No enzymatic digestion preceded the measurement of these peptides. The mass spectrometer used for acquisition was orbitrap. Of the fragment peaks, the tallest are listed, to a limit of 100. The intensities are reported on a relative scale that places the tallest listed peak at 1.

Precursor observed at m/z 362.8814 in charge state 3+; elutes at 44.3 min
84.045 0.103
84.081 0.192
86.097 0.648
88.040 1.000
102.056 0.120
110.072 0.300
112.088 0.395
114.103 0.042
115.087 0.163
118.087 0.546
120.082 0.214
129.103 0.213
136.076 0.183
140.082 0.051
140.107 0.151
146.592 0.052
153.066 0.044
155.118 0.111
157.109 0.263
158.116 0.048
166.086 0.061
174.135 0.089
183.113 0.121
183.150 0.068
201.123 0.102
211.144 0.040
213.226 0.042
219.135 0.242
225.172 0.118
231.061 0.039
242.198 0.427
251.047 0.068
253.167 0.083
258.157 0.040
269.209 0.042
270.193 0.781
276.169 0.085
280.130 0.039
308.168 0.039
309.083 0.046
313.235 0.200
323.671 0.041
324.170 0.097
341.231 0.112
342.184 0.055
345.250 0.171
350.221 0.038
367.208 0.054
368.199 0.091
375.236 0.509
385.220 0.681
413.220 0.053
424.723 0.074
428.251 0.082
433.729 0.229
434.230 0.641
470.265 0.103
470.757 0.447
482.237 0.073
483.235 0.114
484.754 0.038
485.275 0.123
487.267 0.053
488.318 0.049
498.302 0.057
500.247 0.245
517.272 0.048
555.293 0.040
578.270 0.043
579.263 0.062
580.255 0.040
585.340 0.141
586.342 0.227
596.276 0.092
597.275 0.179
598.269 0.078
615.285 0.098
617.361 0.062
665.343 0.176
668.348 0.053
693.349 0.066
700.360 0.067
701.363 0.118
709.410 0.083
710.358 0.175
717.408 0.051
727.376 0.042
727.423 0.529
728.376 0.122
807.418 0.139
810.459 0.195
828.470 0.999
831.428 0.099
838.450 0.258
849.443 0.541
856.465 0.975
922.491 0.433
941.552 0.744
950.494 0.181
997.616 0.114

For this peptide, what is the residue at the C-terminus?
The residue is valine (V).

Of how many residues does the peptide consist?
Residues: 9.

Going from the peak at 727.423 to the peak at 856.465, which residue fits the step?
The difference is 129.042, which corresponds to glutamate (E), residue mass 129.043.

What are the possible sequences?
* RLAETRELV (near certain, 99%)

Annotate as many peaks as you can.
118.087: y1 | 617.361: y5 | 270.193: b2 | 341.231: b3 | 727.423: b6 | 856.465: b7 | 485.275: b8(2+) | 498.302: y4-18 | 253.167: b2-17 | 709.410: b6-18 | 838.450: b7-18 | 242.198: a2 | 313.235: a3 | 828.470: a7 | 84.045: immonium E-18 | 86.097: immonium L/I | 102.056: immonium E | 112.088: immonium R-17

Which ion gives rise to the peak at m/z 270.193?
Ion: b2. m/z: 270.193. Corresponds to the first 2 residues (RL), charge 1+.